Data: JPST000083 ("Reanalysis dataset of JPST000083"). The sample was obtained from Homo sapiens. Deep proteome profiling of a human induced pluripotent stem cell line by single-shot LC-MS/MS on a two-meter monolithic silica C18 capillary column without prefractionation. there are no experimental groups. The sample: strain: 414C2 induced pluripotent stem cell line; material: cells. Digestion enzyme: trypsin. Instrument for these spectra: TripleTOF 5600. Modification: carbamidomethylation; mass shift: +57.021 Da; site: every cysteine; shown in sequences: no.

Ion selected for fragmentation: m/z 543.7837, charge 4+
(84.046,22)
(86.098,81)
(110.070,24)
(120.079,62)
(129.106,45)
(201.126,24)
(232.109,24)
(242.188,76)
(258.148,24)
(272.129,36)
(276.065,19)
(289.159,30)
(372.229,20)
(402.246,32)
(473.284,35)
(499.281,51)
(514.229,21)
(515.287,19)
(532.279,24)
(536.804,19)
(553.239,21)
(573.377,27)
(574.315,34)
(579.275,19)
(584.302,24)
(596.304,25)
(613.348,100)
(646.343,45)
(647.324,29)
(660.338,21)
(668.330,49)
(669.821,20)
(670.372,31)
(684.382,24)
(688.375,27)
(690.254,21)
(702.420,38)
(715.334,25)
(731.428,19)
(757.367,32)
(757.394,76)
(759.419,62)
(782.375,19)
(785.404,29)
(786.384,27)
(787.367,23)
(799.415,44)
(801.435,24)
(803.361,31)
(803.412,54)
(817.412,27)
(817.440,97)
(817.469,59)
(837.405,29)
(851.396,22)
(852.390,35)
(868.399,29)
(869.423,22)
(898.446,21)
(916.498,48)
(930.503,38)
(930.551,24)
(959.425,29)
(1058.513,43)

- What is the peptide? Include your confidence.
  RLTQNADCVVVLDNTALNR
Confidence: 99%
Other possibilities: -

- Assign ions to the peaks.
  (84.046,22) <imm Q-NH3>
(86.098,81) <imm L/I>
(110.070,24) <?>
(120.079,62) <?>
(129.106,45) <?>
(201.126,24) <?>
(232.109,24) <?>
(242.188,76) <?>
(258.148,24) <?>
(272.129,36) <?>
(276.065,19) <?>
(289.159,30) <y2>
(372.229,20) <?>
(402.246,32) <y3>
(473.284,35) <y4>
(499.281,51) <y9-H2O++>
(514.229,21) <?>
(515.287,19) <?>
(532.279,24) <?>
(536.804,19) <?>
(553.239,21) <?>
(573.377,27) <?>
(574.315,34) <?>
(579.275,19) <?>
(584.302,24) <?>
(596.304,25) <b5-NH3>
(613.348,100) <b5>
(646.343,45) <?>
(647.324,29) <?>
(660.338,21) <?>
(668.330,49) <?>
(669.821,20) <?>
(670.372,31) <y6-H2O>
(684.382,24) <b6>
(688.375,27) <y6>
(690.254,21) <?>
(702.420,38) <?>
(715.334,25) <?>
(731.428,19) <?>
(757.367,32) <?>
(757.394,76) <?>
(759.419,62) <?>
(782.375,19) <b7-NH3>
(785.404,29) <y7-H2O>
(786.384,27) <y7-NH3>
(787.367,23) <?>
(799.415,44) <b7>
(801.435,24) <?>
(803.361,31) <?>
(803.412,54) <y7>
(817.412,27) <?>
(817.440,97) <?>
(817.469,59) <?>
(837.405,29) <y15++>
(851.396,22) <?>
(852.390,35) <?>
(868.399,29) <?>
(869.423,22) <?>
(898.446,21) <?>
(916.498,48) <y8>
(930.503,38) <?>
(930.551,24) <?>
(959.425,29) <b8>
(1058.513,43) <b9>

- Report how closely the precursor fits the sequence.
  The theoretical m/z is 543.7852, which gives an error of -2.8 ppm.

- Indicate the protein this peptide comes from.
  Tubulin gamma-2 chain (TUBG2, Q9NRH3), residues 194 to 212; number of other genes with the same peptide: 1.

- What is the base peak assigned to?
  mz=613.348; ion=b5; description=the first 5 residues (RLTQN), charge 1+

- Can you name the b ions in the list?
  b5, b6, b7, b8 and b9.